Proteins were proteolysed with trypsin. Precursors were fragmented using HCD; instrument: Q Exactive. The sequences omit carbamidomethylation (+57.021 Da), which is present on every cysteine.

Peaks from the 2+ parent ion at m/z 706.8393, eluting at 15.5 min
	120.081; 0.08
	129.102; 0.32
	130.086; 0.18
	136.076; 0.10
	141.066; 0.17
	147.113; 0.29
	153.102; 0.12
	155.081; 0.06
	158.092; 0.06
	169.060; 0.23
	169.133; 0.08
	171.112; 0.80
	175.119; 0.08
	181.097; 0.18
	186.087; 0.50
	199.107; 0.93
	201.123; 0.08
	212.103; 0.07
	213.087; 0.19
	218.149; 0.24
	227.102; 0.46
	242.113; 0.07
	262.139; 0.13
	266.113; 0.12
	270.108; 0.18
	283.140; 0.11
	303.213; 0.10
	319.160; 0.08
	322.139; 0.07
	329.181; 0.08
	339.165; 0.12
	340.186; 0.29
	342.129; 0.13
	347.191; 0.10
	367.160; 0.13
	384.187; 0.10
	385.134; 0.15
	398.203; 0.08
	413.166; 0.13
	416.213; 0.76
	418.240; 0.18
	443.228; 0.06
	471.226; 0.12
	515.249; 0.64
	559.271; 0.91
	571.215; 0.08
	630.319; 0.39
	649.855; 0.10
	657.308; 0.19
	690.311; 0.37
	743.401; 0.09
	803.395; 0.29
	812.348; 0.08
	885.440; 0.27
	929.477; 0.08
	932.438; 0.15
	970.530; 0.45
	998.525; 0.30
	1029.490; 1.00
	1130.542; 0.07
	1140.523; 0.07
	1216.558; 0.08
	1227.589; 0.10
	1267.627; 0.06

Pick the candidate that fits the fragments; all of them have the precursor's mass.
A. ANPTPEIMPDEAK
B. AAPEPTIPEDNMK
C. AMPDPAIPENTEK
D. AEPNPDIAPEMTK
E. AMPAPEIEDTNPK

Answer: A (ANPTPEIMPDEAK). For the b and y ions, the match counts are 14 for A, 2 for B, 2 for C, 1 for D and 1 for E.

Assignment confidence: 99%
Assignments: 129.102 y1-H2O; 130.086 y1-NH3; 147.113 y1; 158.092 a2; 169.060 b2-NH3; 171.112 int. PT-CO; 181.097 int. PT-H2O; 186.087 b2; 199.107 int. PT; 201.123 y2-NH3; 212.103 int. NP; 213.087 int. PD; 218.149 y2; 227.102 int. PE; 266.113 b3-NH3; 283.140 b3; 329.181 y3-H2O; 340.186 int. PEI; 342.129 int. PDE; 347.191 y3; 367.160 b4-NH3; 384.187 b4; 413.166 int. PDEA; 471.226 int. PEIM; 515.249 y9^2; 559.271 y5; 690.311 y6; 803.395 y7; 932.438 y8; 1029.490 y9; 1130.542 y10; 1227.589 y11